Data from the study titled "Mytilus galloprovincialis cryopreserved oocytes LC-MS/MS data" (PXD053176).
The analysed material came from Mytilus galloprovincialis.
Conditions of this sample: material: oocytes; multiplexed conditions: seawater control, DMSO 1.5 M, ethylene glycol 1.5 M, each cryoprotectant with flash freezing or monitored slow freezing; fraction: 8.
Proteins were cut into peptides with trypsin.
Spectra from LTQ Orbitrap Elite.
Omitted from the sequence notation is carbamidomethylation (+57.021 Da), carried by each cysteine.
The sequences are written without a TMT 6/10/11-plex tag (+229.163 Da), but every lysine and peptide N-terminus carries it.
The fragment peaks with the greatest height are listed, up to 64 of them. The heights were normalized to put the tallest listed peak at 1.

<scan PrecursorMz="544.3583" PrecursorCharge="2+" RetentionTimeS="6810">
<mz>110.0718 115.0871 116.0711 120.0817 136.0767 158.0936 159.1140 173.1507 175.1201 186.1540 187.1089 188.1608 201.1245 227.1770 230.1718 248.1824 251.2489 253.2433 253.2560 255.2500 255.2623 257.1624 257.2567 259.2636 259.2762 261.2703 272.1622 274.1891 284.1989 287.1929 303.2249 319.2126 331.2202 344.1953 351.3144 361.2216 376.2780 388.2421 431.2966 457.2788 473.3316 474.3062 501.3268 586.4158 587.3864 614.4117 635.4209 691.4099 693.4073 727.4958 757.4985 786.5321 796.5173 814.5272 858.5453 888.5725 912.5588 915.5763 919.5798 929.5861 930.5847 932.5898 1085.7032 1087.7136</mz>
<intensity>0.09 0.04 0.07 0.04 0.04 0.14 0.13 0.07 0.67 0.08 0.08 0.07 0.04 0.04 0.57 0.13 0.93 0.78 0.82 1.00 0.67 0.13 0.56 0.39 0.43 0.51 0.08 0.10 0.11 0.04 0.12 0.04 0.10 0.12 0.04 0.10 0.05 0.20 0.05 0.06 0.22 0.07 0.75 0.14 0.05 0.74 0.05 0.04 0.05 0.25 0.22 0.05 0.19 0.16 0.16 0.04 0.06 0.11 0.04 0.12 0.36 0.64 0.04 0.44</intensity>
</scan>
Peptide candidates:
* TGLILSVR (near certain, 99%)
PTMs: only the fixed ones; Molecular formula: C46[13C]4H91N12[15N]O13; Precursor error: +5.2 ppm; Explained intensity: 39%; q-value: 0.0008; Order taken from the database: none
Annotated peaks:
b3	501.3268
b4	614.4117
y1	175.1201
cleaved tag	230.1718
p	1087.7136
b5	727.4958
y7	757.4985
a3	473.3316
b2	388.2421
b6-H2O	796.5173
b6	814.5272
y1-NH3	158.0936
a4	586.4158
y2-NH3	257.1624
y3-NH3	344.1953
a1	303.2249
int GLI	284.1989
y2	274.1891
b1	331.2202
y3	361.2216
y4	474.3062
y4-NH3	457.2788
a6	786.5321
y5	587.3864